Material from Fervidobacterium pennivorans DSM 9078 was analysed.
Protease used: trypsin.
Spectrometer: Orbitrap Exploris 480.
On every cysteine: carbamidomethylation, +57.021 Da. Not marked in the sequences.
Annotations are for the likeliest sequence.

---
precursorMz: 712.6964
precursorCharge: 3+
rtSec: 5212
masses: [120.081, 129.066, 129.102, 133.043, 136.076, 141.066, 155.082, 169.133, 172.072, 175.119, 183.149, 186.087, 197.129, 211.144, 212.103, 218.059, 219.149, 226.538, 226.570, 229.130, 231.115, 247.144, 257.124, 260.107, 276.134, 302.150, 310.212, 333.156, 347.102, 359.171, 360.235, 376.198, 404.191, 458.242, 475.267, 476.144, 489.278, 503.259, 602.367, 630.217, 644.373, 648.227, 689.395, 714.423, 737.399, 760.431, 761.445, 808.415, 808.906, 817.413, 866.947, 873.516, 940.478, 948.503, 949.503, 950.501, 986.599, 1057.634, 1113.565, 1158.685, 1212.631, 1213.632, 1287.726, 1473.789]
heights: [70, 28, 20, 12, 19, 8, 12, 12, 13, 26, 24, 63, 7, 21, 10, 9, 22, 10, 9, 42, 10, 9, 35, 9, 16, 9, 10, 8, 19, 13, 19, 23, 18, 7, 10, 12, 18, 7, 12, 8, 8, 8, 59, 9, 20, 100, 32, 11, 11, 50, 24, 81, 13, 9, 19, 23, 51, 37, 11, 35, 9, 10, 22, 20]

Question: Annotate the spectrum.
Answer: 175.119 (y1 +R); 360.235 (y3 +GK); 489.278 (y4 +E); 602.367 (y5 +I); 689.395 (y6 +S); 760.431 (y7 +A); 873.516 (y8 +L); 986.599 (y9 +L); 1057.634 (y10 +A); 1158.685 (y11 +T); 1287.726 (y12 +E); 644.373 (y12^2); 1473.789 (y14 +GE); 737.399 (y14^2); 817.413 (y15^2 +C); 866.947 (y16^2 +V); 940.478 (y17^2 +F); 129.066 (b2 +GA); 186.087 (b3 +G); 257.124 (b4 +A); 404.191 (b5 +F); 503.259 (b6 +V); 808.415 (y15-18^2); 808.906 (y15-17^2); 229.130 (a4); 376.198 (a5); 475.267 (a6); 218.059 (int(CG)); 219.149 (int(FV-28)); 247.144 (int(FV)); 260.107 (int(VC)); 276.134 (int(GAF)); 347.102 (int(CGE)); 476.144 (int(CGEE)); 120.081 (imm(F)); 133.043 (imm(C(cam)))

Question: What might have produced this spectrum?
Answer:
1) GAGAFVCGEETALLASIEGKR (confidence 0.99)

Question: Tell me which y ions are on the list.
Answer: y1, y3, y4, y5, y6, y7, y8, y9, y10, y11, y12, y14, y15, y16 and y17.

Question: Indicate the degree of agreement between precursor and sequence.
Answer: By calculation the m/z is 712.6966, which means an error of -0.3 ppm.

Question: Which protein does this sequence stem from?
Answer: NADH:ubiquinone oxidoreductase, NADH-binding (51 kD) subunit (Ferpe_0861, H9UBT2), residues 315 to 335.